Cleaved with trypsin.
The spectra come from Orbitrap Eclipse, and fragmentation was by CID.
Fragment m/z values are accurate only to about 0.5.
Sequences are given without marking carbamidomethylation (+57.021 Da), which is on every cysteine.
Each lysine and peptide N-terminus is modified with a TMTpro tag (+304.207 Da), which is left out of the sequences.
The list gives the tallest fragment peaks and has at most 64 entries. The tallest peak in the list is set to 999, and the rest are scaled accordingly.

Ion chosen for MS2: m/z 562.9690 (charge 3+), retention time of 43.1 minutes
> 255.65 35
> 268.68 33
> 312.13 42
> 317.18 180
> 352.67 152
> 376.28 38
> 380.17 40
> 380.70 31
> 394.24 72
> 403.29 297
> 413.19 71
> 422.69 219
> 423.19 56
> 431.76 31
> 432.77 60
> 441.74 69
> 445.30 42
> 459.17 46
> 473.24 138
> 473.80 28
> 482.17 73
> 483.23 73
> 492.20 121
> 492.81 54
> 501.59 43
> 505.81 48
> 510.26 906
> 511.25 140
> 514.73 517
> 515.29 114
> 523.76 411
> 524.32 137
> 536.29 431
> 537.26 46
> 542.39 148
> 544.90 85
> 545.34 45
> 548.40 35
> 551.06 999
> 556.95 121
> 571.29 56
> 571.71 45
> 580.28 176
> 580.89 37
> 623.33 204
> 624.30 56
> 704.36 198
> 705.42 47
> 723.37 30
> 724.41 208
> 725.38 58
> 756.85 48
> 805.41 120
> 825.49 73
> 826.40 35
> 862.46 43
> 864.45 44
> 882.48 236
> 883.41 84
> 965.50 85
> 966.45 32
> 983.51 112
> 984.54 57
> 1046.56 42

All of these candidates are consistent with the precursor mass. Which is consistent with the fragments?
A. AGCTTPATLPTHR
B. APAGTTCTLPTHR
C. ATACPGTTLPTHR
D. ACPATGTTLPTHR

D
Matched b and y ions: 8 for A, 10 for B, 14 for C and 17 for D.

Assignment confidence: very high
Identified fragments:
255.65: y4++
312.13: y2
317.18: b3++
352.67: b4++ or y10+++
376.28: b1
403.29: b5++
422.69: b6-H2O++
431.76: b6++
441.74: y8++
473.24: b7-H2O++
492.20: y9++ or y4-H2O
510.26: y4
511.25: y4 M+1
523.76: b8-H2O++
536.29: b2
537.26: b2 M+1
556.95: prec-H2O+++
580.28: b9-H2O++
623.33: y5
624.30: y5 M+1
704.36: b4
705.42: b4 M+1
724.41: y6
725.38: y6 M+1
756.85: b12++
805.41: b5
825.49: y7
826.40: y7 M+1
862.46: b6
864.45: y8-H2O
882.48: y8
883.41: y8 M+1
965.50: y9-H2O
983.51: y9
984.54: y9 M+1
1046.56: b8-H2O